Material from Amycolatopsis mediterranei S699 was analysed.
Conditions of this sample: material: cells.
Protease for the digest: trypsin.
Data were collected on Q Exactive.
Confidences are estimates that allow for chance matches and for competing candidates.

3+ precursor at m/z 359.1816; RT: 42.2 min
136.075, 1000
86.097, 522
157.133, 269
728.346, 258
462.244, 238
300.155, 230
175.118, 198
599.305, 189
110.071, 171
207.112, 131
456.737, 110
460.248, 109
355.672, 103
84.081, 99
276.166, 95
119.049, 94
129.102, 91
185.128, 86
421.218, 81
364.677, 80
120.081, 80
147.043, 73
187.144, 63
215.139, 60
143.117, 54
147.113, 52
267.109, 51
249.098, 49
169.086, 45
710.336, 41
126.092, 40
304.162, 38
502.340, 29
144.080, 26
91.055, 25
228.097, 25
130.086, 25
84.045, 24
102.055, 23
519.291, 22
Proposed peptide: YAIEHWTR
Assignment confidence: confident
Modified residues: none | Calculated mass: 1074.5247 Da | Precursor error: -1.6 ppm | Matched intensity: 79% | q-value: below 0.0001 | From protein: Glutamine--fructose-6-phosphate aminotransferase [isomerizing] (glmS, A0A9R0NRC8) | Residues: 320-327 | Organism: Amycolatopsis mediterranei | Measured neutral mass: 1074.523 Da | Order taken from the database: none
Marked peaks: 84.045 imm. E-H2O; 86.097 imm. L/I; 102.055 imm. E; 110.071 imm. H; 136.075 imm. Y; 157.133 internal AI-CO; 175.118 y1; 185.128 internal AI; 207.112 a2; 249.098 internal EH-H2O; 267.109 internal EH; 276.166 y2; 300.155 y4(2+); 355.672 y5-H2O(2+); 364.677 y5(2+); 421.218 y6(2+); 456.737 y7(2+); 462.244 y3; 599.305 y4; 710.336 y5-H2O; 728.346 y5